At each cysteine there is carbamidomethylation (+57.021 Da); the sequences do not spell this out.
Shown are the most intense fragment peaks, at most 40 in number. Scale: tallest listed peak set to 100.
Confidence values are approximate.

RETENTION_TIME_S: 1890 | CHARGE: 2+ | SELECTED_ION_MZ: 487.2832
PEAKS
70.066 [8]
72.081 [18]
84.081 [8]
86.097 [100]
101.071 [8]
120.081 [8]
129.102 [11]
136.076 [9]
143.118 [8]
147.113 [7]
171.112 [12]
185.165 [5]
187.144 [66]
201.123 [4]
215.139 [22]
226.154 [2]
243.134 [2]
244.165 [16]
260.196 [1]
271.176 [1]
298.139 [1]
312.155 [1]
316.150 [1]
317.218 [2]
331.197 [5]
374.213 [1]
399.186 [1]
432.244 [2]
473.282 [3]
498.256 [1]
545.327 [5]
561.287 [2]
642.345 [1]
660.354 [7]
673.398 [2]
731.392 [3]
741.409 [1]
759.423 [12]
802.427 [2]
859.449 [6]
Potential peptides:
1. TLVDTLSPK | very high, 99%
Mods: none
Calculated monoisotopic mass: 972.5492 Da
Precursor mass error: +2.8 ppm
Share of listed intensity explained: 79%
Protein: Uteroglobin (SCGB1A1, Q2VPS3)
Neutral mass: 972.552 Da
Labelled peaks:
147.113  y1
244.165  y2
331.197  y3
545.327  y5
660.354  y6
759.423  y7
215.139  b2
129.102  y1-H2O
226.154  y2-H2O
642.345  y6-H2O
741.409  y7-H2O
187.144  a2
201.123  LS internal
298.139  VDT-H2O internal
316.150  VDT internal
70.066  Imm-P
72.081  Imm-V
84.081  Imm-K-NH3
86.097  Imm-L/I

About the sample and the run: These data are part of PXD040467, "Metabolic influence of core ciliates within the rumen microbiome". Sample from Bos taurus. Conditions of this sample: material: rumen fluid; extract: SDS lysate, in-gel tryptic digest. Protein digestion was performed with trypsin. Instrument | Q Exactive HF.